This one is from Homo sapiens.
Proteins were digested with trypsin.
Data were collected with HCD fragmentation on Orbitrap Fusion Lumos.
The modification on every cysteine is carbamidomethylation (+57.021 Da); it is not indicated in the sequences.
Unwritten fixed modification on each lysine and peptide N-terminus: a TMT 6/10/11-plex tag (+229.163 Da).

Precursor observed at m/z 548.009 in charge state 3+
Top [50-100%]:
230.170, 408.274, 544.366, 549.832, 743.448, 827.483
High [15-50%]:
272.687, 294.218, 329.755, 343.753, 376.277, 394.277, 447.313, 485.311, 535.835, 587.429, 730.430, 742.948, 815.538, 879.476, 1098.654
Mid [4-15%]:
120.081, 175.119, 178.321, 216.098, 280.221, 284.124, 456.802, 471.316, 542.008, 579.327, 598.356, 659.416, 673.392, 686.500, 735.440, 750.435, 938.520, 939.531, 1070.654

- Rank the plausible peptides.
  KVEPGEPAK
Estimated probability: 0.99

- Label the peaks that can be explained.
  * 230.170 = tag ion
* 272.687 = y3^2
* 284.124 = int. EPG
* 294.218 = b1^2
* 343.753 = b2^2
* 376.277 = y1
* 408.274 = b3^2
* 447.313 = y2
* 456.802 = b4^2
* 485.311 = b5^2
* 542.008 = parent-H2O^3
* 544.366 = y3
* 549.832 = b6^2
* 587.429 = b1
* 598.356 = b7^2
* 686.500 = b2
* 730.430 = y5
* 815.538 = b3
* 827.483 = y6
* 938.520 = y7-H2O
* 939.531 = y7-H2O 13C
* 1098.654 = b6

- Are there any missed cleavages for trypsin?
  The chain stayed uncut after K1, which makes 1.

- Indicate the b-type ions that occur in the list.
  b1, b2, b3, b4, b5, b6 and b7.